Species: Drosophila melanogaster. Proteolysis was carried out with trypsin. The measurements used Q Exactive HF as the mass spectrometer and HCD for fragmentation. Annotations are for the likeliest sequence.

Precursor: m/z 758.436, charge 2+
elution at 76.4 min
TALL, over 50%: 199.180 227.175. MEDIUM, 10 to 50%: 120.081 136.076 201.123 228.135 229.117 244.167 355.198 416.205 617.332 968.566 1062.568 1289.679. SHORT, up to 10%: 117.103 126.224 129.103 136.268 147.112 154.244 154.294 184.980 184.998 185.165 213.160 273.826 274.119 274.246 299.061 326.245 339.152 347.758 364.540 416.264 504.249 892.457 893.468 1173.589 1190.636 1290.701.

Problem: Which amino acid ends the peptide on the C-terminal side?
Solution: Lysine [K].

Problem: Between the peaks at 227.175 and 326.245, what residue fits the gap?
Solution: Delta = 99.070; match: valine (V) (residue mass 99.068).

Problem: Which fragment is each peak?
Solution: 120.081 -> imm(F), 129.103 -> y1-H2O, 147.112 -> y1, 185.165 -> IV-CO internal, 199.180 -> a2, 213.160 -> IV internal, 227.175 -> b2, 228.135 -> VQ internal, 244.167 -> y2, 326.245 -> b3, 355.198 -> y3-H2O, 504.249 -> y4, 617.332 -> y5, 892.457 -> y7, 1062.568 -> y9, 1173.589 -> y10-NH3, 1190.636 -> y10, 1289.679 -> y11

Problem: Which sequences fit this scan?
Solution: LIVQGLFQIMEPK
ID confidence: firm

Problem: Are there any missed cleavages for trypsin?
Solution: No missed cleavages.

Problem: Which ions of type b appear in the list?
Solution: b2 and b3.

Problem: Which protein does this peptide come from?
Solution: V-type proton ATPase subunit E (Vha26, P54611), residues 119 to 131.